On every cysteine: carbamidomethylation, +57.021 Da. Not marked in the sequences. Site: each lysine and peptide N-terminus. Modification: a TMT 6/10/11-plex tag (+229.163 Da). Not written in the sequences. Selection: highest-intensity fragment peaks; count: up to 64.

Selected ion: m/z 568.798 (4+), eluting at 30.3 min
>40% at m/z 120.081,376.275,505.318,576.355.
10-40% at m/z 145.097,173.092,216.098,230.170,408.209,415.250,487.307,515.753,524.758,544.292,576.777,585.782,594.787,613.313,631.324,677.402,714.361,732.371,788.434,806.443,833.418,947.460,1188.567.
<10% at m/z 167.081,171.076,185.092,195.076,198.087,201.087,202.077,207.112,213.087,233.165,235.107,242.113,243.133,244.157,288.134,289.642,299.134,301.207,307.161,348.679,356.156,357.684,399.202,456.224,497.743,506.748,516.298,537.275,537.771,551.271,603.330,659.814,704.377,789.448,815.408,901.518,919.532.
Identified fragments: 376.275 y1, 505.318 y2, 576.355 y3, 677.402 y4, 806.443 y5, 919.532 y6, 301.207 b1, 415.250 b2, 544.292 b3, 631.324 b4, 732.371 b5, 833.418 b6, 947.460 b7, 487.307 y2-H2O, 244.157 y2-H2O^2, 788.434 y5-H2O, 901.518 y6-H2O, 613.313 b4-H2O, 714.361 b5-H2O, 815.408 b6-H2O, 1188.567 b10-H2O, 516.298 a3, 603.330 a4, 704.377 a5, 145.097 int TA-CO, 173.092 int TA, 198.087 int TN-H2O, 201.087 int AE, 207.112 int SF-CO, 216.098 int TN, 235.107 int SF, 243.133 int IE, 120.081 F immonium, 230.170 whole tag
Plausible peptides:
1. ANESTTNTASFIETAEK	0.99
Mods: only the fixed ones | Molecular formula: C91[13C]8H160N22[15N]2O36 | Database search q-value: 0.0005 | Source protein: Uncharacterized protein (EU348_12900, A0A411DNS8) | Position in protein: 29-45 | Stretches of unproven order: T8-F11

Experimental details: Sample source (organism): Chryseobacterium sp. P567. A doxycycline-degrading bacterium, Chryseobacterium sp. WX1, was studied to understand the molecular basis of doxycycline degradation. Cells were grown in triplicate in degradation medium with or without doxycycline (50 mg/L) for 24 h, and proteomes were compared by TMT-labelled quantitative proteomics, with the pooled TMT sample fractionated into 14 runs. Recorded for this sample: strain: WX1; material: cells; time: 24 h; medium: doxycycline degradation medium. Peptides were generated by digestion with trypsin. These are HCD spectra acquired on Orbitrap Exploris 480.